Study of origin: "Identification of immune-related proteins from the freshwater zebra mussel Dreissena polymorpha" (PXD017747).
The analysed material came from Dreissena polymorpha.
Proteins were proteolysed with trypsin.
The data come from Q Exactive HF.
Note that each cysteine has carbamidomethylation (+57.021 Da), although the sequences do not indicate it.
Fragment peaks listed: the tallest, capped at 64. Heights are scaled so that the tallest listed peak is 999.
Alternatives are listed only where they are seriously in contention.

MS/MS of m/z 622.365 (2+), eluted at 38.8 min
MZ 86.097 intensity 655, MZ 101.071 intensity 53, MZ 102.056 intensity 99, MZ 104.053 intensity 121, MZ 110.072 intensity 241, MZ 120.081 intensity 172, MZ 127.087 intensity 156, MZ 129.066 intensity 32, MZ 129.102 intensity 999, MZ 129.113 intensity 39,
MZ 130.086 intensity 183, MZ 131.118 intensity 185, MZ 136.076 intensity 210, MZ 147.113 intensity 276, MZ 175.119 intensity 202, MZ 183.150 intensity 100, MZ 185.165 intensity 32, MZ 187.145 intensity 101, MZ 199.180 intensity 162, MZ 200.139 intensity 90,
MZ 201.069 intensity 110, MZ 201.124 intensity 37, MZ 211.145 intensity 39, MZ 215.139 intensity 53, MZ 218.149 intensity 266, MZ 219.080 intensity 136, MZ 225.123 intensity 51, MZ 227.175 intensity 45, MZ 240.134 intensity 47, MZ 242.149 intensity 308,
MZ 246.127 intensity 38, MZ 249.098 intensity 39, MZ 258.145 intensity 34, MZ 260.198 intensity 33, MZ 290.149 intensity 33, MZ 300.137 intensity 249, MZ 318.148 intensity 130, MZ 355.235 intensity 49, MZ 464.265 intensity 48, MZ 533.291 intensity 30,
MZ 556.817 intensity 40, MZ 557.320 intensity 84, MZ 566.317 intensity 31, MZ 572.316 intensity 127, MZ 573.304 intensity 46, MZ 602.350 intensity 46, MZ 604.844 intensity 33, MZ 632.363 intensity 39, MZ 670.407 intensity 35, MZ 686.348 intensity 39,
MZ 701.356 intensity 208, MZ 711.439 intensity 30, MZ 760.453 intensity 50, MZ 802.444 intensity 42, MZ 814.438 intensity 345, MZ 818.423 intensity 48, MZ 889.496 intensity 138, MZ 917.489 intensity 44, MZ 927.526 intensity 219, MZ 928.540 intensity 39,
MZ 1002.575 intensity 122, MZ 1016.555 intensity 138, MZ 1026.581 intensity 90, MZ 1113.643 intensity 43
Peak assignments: 86.097 = imm L/I; 101.071 = imm Q; 102.056 = imm E; 129.102 = y1-H2O; 130.086 = y1-NH3; 147.113 = y1; 200.139 = y2-H2O; 201.124 = y2-NH3; 218.149 = y2; 225.123 = b2-NH3; 242.149 = b2; 258.145 = y5-H2O++; 355.235 = b3; 533.291 = y5; 556.817 = y10-H2O++; 632.363 = y6; 711.439 = b6; 760.453 = y7; 889.496 = y8; 1002.575 = y9; 1026.581 = b9
ID: LQLEKVTVDAK
Probability: 99%
Not ruled out: nothing close
Elemental formula: C55H98N14O18; Matched intensity: 46%; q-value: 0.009; From protein: Myosin motor domain-containing protein (DPMN_026642, A0A9D4RDQ0); Protein's organism: Dreissena polymorpha; Measured neutral mass: 1242.715 Da